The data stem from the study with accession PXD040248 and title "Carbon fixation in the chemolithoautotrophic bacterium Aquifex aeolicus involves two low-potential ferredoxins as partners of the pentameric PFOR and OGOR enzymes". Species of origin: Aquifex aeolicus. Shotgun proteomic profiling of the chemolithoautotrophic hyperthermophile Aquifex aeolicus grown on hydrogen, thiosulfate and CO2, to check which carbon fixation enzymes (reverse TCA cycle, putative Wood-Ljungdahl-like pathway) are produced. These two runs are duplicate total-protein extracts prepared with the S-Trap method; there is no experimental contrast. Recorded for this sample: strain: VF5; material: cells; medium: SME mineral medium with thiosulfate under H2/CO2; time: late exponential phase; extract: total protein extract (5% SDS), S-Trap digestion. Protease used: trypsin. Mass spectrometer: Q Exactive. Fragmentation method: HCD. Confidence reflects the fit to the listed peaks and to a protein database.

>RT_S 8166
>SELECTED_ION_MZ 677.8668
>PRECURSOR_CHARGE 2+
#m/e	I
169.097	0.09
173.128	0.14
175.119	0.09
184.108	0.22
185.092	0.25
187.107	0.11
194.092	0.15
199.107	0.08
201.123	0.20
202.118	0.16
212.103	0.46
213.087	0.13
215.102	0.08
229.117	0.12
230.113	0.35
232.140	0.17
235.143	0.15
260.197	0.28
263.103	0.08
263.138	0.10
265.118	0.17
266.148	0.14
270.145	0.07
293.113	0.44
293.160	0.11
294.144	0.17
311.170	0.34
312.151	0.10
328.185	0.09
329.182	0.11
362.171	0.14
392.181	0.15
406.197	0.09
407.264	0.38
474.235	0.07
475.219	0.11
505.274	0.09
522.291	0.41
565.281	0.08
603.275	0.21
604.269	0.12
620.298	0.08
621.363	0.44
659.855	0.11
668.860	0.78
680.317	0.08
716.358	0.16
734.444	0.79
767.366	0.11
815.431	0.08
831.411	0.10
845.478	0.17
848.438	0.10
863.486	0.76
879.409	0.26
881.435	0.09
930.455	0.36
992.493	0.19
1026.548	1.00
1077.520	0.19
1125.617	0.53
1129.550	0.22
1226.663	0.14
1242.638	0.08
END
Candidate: QTVYEIVDFLK [0.99]
Modified residues: none; Calculated mass: 1353.7180 Da; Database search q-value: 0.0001; Source protein: Spermatogenesis-associated protein 20-like TRX domain-containing protein (aq_2146, O67902)
Assigned peaks:
| m/z | ion |
|---|---|
| 173.128 | internal-TV-CO |
| 187.107 | internal-VD-CO |
| 201.123 | internal-TV |
| 202.118 | a2 |
| 212.103 | b2-H2O |
| 213.087 | b2-NH3 |
| 215.102 | internal-VD |
| 230.113 | b2 |
| 235.143 | internal-VY-CO |
| 260.197 | y2 |
| 263.103 | internal-DF |
| 263.138 | internal-VY |
| 265.118 | internal-YE-CO |
| 293.113 | internal-YE |
| 311.170 | b3-H2O |
| 312.151 | b3-NH3 |
| 328.185 | internal-IVD |
| 329.182 | b3 |
| 362.171 | internal-VDF |
| 392.181 | internal-VYE |
| 406.197 | internal-YEI |
| 407.264 | y3 |
| 474.235 | b4-H2O |
| 475.219 | b4-NH3 |
| 522.291 | y4 |
| 603.275 | b5-H2O |
| 621.363 | y5 |
| 668.860 | prec-H2O 2+ |
| 716.358 | b6-H2O |
| 734.444 | y6 |
| 815.431 | b7-H2O |
| 845.478 | y7-H2O |
| 863.486 | y7 |
| 930.455 | b8-H2O |
| 1026.548 | y8 |
| 1077.520 | b9-H2O |
| 1125.617 | y9 |
| 1226.663 | y10 |